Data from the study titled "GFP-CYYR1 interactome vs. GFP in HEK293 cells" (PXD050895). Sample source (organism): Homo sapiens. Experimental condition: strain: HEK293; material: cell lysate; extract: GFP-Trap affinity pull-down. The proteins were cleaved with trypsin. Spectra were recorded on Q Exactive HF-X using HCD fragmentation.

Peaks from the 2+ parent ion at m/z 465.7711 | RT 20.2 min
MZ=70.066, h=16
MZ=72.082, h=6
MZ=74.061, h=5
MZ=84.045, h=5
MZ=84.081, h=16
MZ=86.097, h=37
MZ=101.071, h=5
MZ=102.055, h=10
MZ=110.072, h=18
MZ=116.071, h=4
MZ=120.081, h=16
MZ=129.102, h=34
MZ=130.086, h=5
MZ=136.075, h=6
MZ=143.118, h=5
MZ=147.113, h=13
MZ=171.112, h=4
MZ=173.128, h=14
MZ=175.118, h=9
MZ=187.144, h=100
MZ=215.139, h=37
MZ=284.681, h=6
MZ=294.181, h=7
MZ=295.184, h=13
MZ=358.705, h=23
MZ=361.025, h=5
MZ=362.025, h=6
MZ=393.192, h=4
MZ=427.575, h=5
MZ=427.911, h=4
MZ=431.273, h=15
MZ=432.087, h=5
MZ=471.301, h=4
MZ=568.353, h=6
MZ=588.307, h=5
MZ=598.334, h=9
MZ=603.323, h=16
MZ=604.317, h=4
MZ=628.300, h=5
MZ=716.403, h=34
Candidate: TILGDQRK
Estimated probability: 95%
Theoretical neutral mass: 929.5294 Da; Mass error: -1.9 ppm; Share of listed intensity explained: 66%; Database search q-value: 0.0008; Order taken from the database: T1-I2, G4-D5, Q6-R7
Interpreted peaks:
- a2, 187.144
- immonium L/I, 86.097
- b2, 215.139
- y1-H2O, 129.102
- y6, 716.403
- y6 2+, 358.705
- immonium K-NH3, 84.081
- y5, 603.323
- y3, 431.273
- y1, 147.113
- immonium Q, 101.071
- y1-NH3, 130.086
- int. LG-CO, 143.118
- immonium Q-NH3, 84.045
- a1, 74.061
- int. LG, 171.112